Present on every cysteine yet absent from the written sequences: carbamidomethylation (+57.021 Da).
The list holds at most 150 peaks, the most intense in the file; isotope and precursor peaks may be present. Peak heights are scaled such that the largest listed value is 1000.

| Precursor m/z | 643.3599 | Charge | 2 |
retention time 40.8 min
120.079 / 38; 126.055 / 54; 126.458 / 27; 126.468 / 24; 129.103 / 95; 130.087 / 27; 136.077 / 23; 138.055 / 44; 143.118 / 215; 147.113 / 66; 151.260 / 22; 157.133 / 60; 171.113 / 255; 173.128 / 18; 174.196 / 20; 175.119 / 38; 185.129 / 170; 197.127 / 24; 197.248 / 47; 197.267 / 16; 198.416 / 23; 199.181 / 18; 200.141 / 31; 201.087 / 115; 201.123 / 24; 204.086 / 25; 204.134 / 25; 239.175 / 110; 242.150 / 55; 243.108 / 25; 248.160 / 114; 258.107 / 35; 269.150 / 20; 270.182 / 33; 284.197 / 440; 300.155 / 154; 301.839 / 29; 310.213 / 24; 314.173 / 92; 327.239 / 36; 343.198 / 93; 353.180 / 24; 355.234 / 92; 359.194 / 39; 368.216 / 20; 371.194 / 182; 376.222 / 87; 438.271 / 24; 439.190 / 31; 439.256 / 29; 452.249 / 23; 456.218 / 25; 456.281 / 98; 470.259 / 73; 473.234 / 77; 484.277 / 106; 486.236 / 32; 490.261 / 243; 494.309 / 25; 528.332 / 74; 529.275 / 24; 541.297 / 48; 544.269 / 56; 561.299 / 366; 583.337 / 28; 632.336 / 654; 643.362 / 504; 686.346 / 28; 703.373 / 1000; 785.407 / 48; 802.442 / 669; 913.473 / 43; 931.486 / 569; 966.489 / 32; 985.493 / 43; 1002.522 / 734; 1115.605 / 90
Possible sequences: {"GLIAEVAAANQTK": "99%"}
PTMs: none | Chemical formula: C55H96N16O19 | Calculated mass: 1284.7038 Da | Matched intensity: 84% | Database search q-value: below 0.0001 | Protein: Plasma membrane channel protein (SMACR_00943, A0A8S8ZTD7) | Organism: Sordaria macrospora
Peak labels: y1 at 147.11, y2 at 248.16, y3 at 376.22, y4 at 490.26, y5 at 561.30, y6 at 632.34, y7 at 703.37, y8 at 802.44, y9 at 931.49, y10 at 1002.52, y11 at 1115.61, b2 at 171.11, b3 at 284.20, b4 at 355.23, b5 at 484.28, y1-18 at 129.10, y1-17 at 130.09, y3-17 at 359.19, y4-17 at 473.23, y5-17 at 544.27, y7-17 at 686.35, y9-18 at 913.47, y10-17 at 985.49, a2 at 143.12, a4 at 327.24, a5 at 456.28, parent^2 at 643.36, IA-28 internal at 157.13, IA internal at 185.13, AE internal at 201.09, VAA internal at 242.15, NQ internal at 243.11, AEV internal at 300.16, IAE internal at 314.17, AEVA internal at 371.19

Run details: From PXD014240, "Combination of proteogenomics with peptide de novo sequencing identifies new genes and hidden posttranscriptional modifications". Sample from Sordaria macrospora. Sample conditions: strain: R19027 (wild type); genotype: wild type; genome: PRJNA391581; material: mycelium; time: 7 days; medium: BMM liquid medium; method: trypsin digestion, pH 8. The sample was digested using trypsin.